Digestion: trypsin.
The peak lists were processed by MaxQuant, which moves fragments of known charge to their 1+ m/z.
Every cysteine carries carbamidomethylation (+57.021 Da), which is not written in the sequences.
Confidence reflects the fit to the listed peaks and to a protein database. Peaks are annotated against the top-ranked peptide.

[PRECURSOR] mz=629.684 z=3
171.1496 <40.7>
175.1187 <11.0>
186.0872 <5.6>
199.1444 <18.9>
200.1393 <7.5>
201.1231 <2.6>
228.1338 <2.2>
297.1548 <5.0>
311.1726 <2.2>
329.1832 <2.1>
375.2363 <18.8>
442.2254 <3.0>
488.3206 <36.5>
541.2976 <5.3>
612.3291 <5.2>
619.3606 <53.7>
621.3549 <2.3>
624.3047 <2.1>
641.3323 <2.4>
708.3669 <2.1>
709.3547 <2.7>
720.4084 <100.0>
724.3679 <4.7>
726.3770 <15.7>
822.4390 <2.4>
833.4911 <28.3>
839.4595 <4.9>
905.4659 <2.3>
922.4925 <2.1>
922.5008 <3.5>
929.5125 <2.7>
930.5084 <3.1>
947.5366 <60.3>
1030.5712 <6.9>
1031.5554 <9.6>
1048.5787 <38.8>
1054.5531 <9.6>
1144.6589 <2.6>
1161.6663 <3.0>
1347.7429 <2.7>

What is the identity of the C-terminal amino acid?
Arginine, i.e. R.

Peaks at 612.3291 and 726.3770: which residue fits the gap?
Measured gap 114.0479 versus residue mass 114.0429: a match to asparagine (N).

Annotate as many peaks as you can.
a2 (171.1496), y1 (175.1187), internal AN (186.0872), b2 (199.1444), internal NL-CO (200.1393), internal LS (201.1231), internal NL (228.1338), internal NLT-H2O (311.1726), internal NLT (329.1832), y3 (375.2363), y4 (488.3206), b6 (541.2976), b7 (612.3291), y5 (619.3606), b8-H2O (708.3669), b8-NH3 (709.3547), y6 (720.4084), b8 (726.3770), b9-NH3 (822.4390), y7 (833.4911), b9 (839.4595), b10-H2O (922.5008), y8-NH3 (930.5084), y8 (947.5366), y9-H2O (1030.5712), y9-NH3 (1031.5554), y9 (1048.5787), b11 (1054.5531), y10 (1161.6663)

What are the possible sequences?
VVGDGIANLTNLTMLSLR [secure, 99%]

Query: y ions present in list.
y1, y3, y4, y5, y6, y7, y8, y9 and y10.